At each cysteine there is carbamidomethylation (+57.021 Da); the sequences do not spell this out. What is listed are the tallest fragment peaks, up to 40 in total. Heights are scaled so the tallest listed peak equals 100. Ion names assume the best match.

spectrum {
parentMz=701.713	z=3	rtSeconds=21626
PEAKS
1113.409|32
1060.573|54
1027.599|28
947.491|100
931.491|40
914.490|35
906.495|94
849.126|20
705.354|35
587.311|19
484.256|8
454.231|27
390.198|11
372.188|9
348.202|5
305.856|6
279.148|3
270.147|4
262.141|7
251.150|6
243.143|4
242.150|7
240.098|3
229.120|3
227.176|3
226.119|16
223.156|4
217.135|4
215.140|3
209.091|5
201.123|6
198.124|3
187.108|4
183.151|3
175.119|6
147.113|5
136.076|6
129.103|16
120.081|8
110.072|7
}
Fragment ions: 147.113 (y(1) +K), 262.141 (y(2) +D), 390.198 (y(3) +Q), 705.354 (y(6) +AML), 947.491 (y(8) +LE), 1060.573 (y(9) +L), 243.143 (b(2) +KN), 906.495 (b(8)), 129.103 (y(1)-H2O), 372.188 (y(3)-H2O), 226.119 (b(2)-NH3), 201.123 (internal-LD-CO), 223.156 (internal-LH-CO), 227.176 (internal-LL), 229.120 (internal-LD), 242.150 (internal-QL), 251.150 (internal-LH), 348.202 (internal-PLH), 454.231 (internal-PQLD), 110.072 (imm(H))
Sequences that fit: {"KNPQLDPLHLLEAMLQDK": 0.90}
Molecular formula: C93H155N25O28S
Calculated monoisotopic mass: 2102.1194 Da
Share of listed intensity explained: 64%
Bond coverage: 8 of 17
Observed mass: 2102.117 Da

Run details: Species in the dataset: Homo sapiens and Toxoplasma gondii RH. The sample: strain: RH AP2XII-1 mAID / AP2XI-2 mAID; material: infected human foreskin fibroblast cells; genotype: AP2XII-1 and AP2XI-2 conditional double knockdown (auxin-inducible degron); treatment: indole-3-acetic acid (AP2 depletion); time: 48 h; medium: DMEM with 10% fetal bovine serum. Proteolysis was carried out with trypsin. Instrument used: Q Exactive HF.